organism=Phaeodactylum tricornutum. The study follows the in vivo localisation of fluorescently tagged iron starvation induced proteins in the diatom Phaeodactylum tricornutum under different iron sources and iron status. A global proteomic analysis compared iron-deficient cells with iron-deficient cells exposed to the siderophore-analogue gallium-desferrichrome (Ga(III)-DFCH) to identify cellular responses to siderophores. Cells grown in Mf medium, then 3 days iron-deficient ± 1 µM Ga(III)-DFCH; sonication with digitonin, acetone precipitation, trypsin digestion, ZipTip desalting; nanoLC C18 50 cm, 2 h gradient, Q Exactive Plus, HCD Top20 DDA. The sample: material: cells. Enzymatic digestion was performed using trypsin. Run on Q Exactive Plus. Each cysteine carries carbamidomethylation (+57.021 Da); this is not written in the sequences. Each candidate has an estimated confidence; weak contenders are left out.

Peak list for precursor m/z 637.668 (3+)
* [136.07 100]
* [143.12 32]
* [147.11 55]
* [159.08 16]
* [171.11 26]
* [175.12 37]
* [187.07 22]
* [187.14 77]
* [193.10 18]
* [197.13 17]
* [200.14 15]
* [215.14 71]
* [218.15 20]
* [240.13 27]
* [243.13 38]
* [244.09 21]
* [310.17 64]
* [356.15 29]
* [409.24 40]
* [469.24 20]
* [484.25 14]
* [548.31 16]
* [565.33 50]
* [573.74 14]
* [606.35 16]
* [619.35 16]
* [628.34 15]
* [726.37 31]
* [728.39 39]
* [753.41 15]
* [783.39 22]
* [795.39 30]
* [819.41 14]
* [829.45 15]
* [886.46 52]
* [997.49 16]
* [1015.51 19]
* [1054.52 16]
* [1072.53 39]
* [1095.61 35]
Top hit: IEKPGSNLGEGTYGVVYK
Confidence in the match: high
Mods: none; Calculated monoisotopic mass: 1909.9785 Da; Share of listed intensity explained: 66%; Backbone bonds with an ion: 11 of 17; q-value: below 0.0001; Source protein: Cyclin-dependent kinase 2 homolog (CDKA2, B7GDW6); Protein positions: 7-24; Organism: Phaeodactylum tricornutum; Order not shown by the fragments: I1-E2, K3-N7, G14-V15
Peak identities:
* [136.07 100] <immonium Y>
* [143.12 32] <int(LG-CO)>
* [147.11 55] <y1>
* [159.08 16] <int(GT)>
* [171.11 26] <int(LG)>
* [175.12 37] <none>
* [187.07 22] <int(GE)>
* [187.14 77] <none>
* [193.10 18] <none>
* [197.13 17] <none>
* [200.14 15] <none>
* [215.14 71] <a2>
* [218.15 20] <none>
* [240.13 27] <none>
* [243.13 38] <b2>
* [244.09 21] <int(GEG)>
* [310.17 64] <y2>
* [356.15 29] <int(PGSN)>
* [409.24 40] <y3>
* [469.24 20] <int(PGSNL)>
* [484.25 14] <none>
* [548.31 16] <none>
* [565.33 50] <y5>
* [573.74 14] <none>
* [606.35 16] <none>
* [619.35 16] <none>
* [628.34 15] <none>
* [726.37 31] <b7>
* [728.39 39] <y6>
* [753.41 15] <none>
* [783.39 22] <none>
* [795.39 30] <none>
* [819.41 14] <none>
* [829.45 15] <y7>
* [886.46 52] <y8>
* [997.49 16] <y9-H2O>
* [1015.51 19] <y9>
* [1054.52 16] <y10-H2O>
* [1072.53 39] <y10>
* [1095.61 35] <none>